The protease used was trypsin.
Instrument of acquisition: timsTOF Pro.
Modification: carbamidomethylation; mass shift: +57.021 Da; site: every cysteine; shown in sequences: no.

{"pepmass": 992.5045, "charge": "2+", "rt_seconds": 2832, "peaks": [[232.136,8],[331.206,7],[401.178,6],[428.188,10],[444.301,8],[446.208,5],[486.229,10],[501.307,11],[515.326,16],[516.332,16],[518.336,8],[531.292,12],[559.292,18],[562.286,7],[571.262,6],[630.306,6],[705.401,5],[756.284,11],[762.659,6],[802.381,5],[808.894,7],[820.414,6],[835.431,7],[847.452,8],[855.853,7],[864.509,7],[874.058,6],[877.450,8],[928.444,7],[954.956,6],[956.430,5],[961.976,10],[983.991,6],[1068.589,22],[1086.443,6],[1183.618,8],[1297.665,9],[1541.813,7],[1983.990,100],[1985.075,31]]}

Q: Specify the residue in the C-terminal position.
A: Arginine, i.e. R.

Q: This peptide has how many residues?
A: The peptide has 18 residues.

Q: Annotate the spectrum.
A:
y2 +GR	232.136
y3 +V	331.206
y4 +L	444.301
y5 +A	515.326
y8 +YSV	864.509
y10 +GF	1068.589
y12 +DN	1297.665
y15²⁺ +TLQ	820.414
y16²⁺ +N	877.450
b4	446.208
b5 +L	559.292
b7 +QD	802.381
y8-NH3	847.452
b4-H2O	428.188
b9-NH3	956.430
parent-NH3²⁺	983.991
parent	1983.990

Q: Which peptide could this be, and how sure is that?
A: VMNTLQDNGFYSVALVGR
Chance of being right: 0.99
Not ruled out: -

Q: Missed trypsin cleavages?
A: No.

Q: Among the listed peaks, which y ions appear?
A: y2, y3, y4, y5, y8, y10, y12, y15 and y16.